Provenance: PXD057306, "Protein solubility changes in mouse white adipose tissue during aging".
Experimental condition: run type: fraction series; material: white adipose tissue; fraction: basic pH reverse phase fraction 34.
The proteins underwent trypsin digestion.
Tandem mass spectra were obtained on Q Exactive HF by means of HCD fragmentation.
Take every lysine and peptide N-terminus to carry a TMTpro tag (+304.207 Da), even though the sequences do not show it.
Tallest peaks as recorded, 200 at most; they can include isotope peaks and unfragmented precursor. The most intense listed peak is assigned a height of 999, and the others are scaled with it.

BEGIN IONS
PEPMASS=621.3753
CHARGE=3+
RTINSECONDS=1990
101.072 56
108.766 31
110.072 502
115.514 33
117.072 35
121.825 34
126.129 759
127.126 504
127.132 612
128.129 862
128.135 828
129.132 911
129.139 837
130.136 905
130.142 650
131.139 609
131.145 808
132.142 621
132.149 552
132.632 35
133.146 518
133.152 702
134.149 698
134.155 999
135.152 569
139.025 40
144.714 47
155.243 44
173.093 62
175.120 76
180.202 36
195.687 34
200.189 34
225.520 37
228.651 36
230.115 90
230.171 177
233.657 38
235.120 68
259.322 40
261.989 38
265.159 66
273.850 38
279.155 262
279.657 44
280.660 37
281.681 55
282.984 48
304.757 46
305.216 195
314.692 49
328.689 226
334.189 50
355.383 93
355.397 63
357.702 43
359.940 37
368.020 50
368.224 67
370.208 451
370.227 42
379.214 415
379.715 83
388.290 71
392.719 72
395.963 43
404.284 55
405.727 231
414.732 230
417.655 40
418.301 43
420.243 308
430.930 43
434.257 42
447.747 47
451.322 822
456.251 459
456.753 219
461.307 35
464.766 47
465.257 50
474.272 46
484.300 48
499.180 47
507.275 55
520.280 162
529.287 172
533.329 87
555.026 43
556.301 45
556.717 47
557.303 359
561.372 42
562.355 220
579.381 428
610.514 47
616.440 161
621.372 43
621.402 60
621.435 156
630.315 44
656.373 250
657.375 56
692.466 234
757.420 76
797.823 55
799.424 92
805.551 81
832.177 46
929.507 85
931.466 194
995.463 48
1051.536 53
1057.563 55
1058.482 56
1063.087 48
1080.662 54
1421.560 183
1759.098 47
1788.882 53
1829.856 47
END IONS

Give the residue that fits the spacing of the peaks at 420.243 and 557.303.
Gap: 137.060 | Match: histidine (H) | Residue mass: 137.059

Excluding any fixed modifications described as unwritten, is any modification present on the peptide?
None to report.

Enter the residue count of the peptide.
Its length is 11 residues.

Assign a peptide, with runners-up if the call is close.
DHVTATQLIQK [0.99]

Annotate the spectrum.
101.072 [imm Q], 110.072 [imm H], 126.129 [reporter ion], 127.126 [reporter ion], 127.132 [reporter ion], 128.129 [reporter ion], 128.135 [reporter ion], 129.132 [reporter ion], 129.139 [reporter ion], 130.136 [reporter ion], 130.142 [reporter ion], 131.139 [reporter ion], 131.145 [reporter ion], 132.142 [reporter ion], 132.149 [reporter ion], 133.146 [reporter ion], 133.152 [reporter ion], 134.149 [reporter ion], 134.155 [reporter ion], 135.152 [reporter ion], 173.093 [internal-TA], 230.115 [internal-TQ], 279.155 [b2^2], 279.657 [b2^2 iso1], 281.681 [y2-NH3^2], 305.216 [whole tag], 328.689 [b3^2], 370.208 [b4-H2O^2], 379.214 [b4^2], 379.715 [b4^2 iso1], 405.727 [b5-H2O^2], 414.732 [b5^2], 420.243 [b1], 451.322 [y1], 456.251 [b6-H2O^2], 456.753 [b6-H2O^2 iso1], 465.257 [b6^2], 520.280 [b7-H2O^2], 529.287 [b7^2], 557.303 [b2], 561.372 [y2-H2O], 562.355 [y2-NH3], 579.381 [y2], 621.372 [prec^3], 656.373 [b3], 657.375 [b3 iso1], 692.466 [y3], 757.420 [b4], 805.551 [y4], 929.507 [b6], 1057.563 [b7]

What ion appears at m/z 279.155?
The peak at m/z 279.155 is the ion b2^2, which here means the first 2 residues (DH), charge 2+.